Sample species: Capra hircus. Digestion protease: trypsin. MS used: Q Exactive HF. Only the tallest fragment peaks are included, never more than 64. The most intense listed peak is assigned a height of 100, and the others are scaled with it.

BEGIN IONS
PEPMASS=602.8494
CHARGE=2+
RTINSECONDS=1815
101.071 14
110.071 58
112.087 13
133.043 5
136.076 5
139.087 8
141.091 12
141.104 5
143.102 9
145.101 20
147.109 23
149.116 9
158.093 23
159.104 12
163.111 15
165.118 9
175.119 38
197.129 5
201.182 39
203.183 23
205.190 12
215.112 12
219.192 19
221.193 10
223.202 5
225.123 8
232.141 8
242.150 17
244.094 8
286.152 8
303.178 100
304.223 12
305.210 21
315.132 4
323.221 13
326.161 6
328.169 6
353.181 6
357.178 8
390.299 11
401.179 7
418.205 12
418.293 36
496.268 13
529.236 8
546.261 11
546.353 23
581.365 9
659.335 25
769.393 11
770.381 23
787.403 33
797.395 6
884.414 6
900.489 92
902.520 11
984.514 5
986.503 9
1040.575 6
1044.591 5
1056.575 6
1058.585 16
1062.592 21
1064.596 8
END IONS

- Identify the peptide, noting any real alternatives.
  #1 (itraq8)-IQLQDAGR	high, 99%

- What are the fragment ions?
  y3 at 303.18; y1 at 175.12; b1 at 418.29; y7 at 787.40; y6 at 659.34; y7-17 at 770.38; b2 at 546.35; y1-17 at 158.09; cleaved tag at 305.21; immonium Q at 101.07; immonium R-17 at 112.09; y4 at 418.21; y2-17 at 215.11; b5 at 902.52; y5 at 546.26; a1 at 390.30; y7-18 at 769.39; y5-17 at 529.24; int. DAG at 244.09; y3-17 at 286.15; y2 at 232.14; int. LQD at 357.18; y4-17 at 401.18

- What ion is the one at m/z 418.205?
  The peak at m/z 418.205 is assigned to y4, which represents the last 4 residues (DAGR), charge 1+.

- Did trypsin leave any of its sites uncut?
  No site was missed.